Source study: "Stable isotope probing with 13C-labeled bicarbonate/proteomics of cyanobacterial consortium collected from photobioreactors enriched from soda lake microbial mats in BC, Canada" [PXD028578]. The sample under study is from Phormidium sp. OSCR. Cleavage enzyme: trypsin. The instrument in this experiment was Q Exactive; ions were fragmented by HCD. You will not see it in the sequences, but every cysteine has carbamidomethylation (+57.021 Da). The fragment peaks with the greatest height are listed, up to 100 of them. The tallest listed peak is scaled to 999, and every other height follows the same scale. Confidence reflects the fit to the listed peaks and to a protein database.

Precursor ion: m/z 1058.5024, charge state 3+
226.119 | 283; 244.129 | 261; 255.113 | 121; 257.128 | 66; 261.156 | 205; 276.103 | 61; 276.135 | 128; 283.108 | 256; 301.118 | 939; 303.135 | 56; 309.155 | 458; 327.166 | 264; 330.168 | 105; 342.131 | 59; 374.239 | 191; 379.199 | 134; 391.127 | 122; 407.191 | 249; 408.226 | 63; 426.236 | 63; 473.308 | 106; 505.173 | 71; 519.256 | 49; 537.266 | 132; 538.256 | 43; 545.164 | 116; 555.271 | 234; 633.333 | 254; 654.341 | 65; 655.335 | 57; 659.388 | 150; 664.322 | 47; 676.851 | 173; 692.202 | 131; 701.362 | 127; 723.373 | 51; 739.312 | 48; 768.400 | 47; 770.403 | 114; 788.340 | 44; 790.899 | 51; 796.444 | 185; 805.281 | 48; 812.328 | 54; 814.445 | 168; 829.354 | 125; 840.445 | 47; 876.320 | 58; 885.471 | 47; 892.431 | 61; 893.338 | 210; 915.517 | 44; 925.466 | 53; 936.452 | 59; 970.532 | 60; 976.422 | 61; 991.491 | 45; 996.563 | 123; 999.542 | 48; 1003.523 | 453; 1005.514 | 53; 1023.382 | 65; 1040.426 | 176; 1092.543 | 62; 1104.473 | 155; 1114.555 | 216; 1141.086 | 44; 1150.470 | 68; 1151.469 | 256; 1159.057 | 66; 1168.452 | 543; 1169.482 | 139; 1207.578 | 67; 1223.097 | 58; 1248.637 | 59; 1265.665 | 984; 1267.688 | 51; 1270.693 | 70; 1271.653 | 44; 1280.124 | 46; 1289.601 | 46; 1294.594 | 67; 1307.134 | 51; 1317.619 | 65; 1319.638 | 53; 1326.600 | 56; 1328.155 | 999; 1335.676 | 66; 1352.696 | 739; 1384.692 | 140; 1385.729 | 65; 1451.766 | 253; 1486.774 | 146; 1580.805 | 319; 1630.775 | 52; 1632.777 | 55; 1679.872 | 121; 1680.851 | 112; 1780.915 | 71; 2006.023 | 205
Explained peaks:
  261.156 y2
  374.239 y3
  473.308 y4
  659.388 y5
  796.444 y6
  996.563 y8
  1265.665 y11
  633.333 y11++
  1352.696 y12
  676.851 y12++
  1451.766 y13
  1141.086 y20++
  276.103 b3
  391.127 b4
  505.173 b5
  1040.426 b10
  244.129 y2-NH3
  1248.637 y11-NH3
  1335.676 y12-NH3
  545.164 b6-NH3
  692.202 b7-NH3
  805.281 b8-NH3
  829.354 b9-CH4SO
  876.320 b9-NH3
  976.422 b10-CH4SO
  1023.382 b10-NH3
  309.155 internal PQT-H2O
  327.166 internal PQT
  426.236 internal PQTV
Candidate sequences:
  M[Oxidation]GADNGM[Oxidation]LAFEPQTVQVSPGDTVHWVINK | near certain
PTMs: oxidation on M1 and oxidation on M7
Calculated mass: 3172.4958 Da
Share of listed intensity explained: 37%
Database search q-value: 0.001
Measured neutral mass: 3172.485 Da